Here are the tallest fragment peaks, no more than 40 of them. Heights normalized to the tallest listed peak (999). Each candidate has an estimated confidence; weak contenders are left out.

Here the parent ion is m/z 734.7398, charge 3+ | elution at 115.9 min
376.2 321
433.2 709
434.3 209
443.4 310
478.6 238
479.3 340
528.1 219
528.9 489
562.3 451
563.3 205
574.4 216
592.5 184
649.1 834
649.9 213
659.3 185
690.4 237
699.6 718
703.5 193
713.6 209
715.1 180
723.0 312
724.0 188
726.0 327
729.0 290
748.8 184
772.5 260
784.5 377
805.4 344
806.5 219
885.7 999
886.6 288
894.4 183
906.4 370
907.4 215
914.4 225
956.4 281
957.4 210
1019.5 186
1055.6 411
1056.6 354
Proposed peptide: (+229.16)-DAGEGLLAVQITDQEGK(+229.16)
Confidence in the match: almost certain
Share of listed intensity explained: 69%
Cleavages seen: 10 of 16
Protein: Filamin-B (FLNB, O75369)
Location: 1546-1562
Taxon: Homo sapiens
Ions assigned:
- y1, 376.2
- y2, 433.2
- y3, 562.3
- y4, 690.4
- y5, 805.4
- y6, 906.4
- y7, 1019.5
- y8++, 574.4
- y15++, 894.4
- b8, 956.4
- b8++, 478.6
- b9, 1055.6
- b9++, 528.1
- b10++, 592.5
- b11++, 649.1
- b12++, 699.6
- b15++, 885.7
- b16++, 914.4
- b5 or y10++, 659.3
- y12++ or b6, 772.5
- precursor-H2O+++, 729.0
- y2 13C, 434.3
- y3 13C, 563.3
- y5 13C, 806.5
- y6 13C, 907.4
- b8 13C, 957.4

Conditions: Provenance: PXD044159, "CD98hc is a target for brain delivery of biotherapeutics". The sample was obtained from Homo sapiens. For digestion, trypsin was used. Data were collected with CID fragmentation on Orbitrap Fusion. Fragments were measured at unit resolution, so match them within 0.5 m/z.